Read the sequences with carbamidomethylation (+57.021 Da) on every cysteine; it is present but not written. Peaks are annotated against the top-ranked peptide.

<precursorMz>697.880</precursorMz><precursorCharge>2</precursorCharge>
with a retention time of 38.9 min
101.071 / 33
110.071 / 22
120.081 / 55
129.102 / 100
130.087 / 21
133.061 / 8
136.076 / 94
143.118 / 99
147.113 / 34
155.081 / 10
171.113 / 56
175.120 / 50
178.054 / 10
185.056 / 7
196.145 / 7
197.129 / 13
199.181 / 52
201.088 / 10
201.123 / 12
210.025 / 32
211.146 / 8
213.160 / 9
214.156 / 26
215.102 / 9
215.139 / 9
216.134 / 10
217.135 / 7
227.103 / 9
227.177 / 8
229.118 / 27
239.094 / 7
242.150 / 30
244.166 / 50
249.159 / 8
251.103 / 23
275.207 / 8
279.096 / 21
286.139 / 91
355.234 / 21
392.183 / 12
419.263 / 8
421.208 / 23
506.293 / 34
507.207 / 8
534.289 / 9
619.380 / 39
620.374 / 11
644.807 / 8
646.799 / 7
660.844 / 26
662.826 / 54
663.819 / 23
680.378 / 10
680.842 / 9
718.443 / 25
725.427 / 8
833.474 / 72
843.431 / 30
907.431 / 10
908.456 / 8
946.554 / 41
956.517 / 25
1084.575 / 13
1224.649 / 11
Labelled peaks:
ion	m/z
y1 +K	147.113
y2 +K	275.207
y4 +GS	419.263
y5 +S	506.293
y6 +L	619.380
y7 +V	718.443
y8 +D	833.474
y9 +I	946.554
y11 +DY	1224.649
b2 +GL	171.113
b3 +D	286.139
y1-H2O	129.102
y1-NH3	130.087
a2	143.118
internal LS	201.123
internal VL	213.160
internal DV	215.102
internal SK	216.134
internal LD	229.118
internal DY-CO	251.103
internal DY	279.096
internal LDY	392.183
internal DYID	507.207
imm. Y	136.076
Peptide call: GLDYIDVLSGSKK 0.99
Modified residues: none | Formula: C62H103N15O21 | Backbone bonds with an ion: 10 of 12 | Protein: Hydrocephalus-inducing protein homolog (HYDIN, Q4G0P3) | Protein positions: 4780-4792

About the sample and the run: Organism of origin: Homo sapiens. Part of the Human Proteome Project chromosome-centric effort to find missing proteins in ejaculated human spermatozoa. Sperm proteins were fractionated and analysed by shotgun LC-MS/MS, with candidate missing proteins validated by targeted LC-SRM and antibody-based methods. The sample: material: ejaculated spermatozoa. Digestion protease: trypsin. Which fragmentation method? HCD.